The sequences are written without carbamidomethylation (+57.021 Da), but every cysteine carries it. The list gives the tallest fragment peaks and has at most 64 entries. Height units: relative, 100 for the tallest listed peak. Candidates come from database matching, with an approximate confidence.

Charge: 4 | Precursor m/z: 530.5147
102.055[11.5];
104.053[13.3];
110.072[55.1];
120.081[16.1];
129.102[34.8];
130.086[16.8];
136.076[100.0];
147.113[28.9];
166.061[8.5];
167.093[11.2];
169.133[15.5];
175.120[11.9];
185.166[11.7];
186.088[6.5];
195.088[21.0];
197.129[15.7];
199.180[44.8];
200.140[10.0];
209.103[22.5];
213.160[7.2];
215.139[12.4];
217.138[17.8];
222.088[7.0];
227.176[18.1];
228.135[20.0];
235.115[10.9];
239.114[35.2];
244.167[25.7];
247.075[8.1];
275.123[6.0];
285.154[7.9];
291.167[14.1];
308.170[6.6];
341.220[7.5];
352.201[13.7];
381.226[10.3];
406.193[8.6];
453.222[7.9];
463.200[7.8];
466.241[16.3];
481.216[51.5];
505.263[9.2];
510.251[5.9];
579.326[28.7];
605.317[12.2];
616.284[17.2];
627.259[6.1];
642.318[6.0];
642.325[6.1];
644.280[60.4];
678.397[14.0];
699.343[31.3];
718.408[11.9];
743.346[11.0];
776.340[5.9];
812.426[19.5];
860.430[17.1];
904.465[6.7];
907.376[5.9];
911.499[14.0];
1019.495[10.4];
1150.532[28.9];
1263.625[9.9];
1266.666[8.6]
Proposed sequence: HATGNYVIIMDADLSHHPK, 0.99
Modified residues: none
Calculated mass: 2118.0317 Da
Precursor error: -0.9 ppm
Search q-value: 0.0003
Precursor neutral mass: 2118.030 Da
Order taken from the database: H1-A2, T3-N5, A12-D13, S15-H16
Fragment assignments: 136.076 imm. Y | 644.280 b6 | 110.072 imm. H | 481.216 b5 | 199.180 int II-28 | 129.102 y1-18 | 147.113 y1 | 1150.532 y10 | 244.167 y2 | 209.103 b2 | 227.176 int II | 616.284 a6 | 130.086 y1-17 | 104.053 imm. M | 605.317 y5 | 718.408 y6 | 185.166 int VI-28 | 743.346 b7 | 1019.495 y9 | 381.226 y3 | 1263.625 y11 | 247.075 int MD | 453.222 a5 | 463.200 b5-18 | 213.160 int VI | 904.465 y8 | 627.259 b6-17 | 510.251 y9^2

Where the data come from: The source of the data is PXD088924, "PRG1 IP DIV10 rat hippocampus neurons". The sample under study is from Rattus norvegicus. Digestion enzyme: trypsin. Acquired on Q Exactive HF-X. Fragment peaks have been charge-reduced to 1+ wherever their charge could be determined.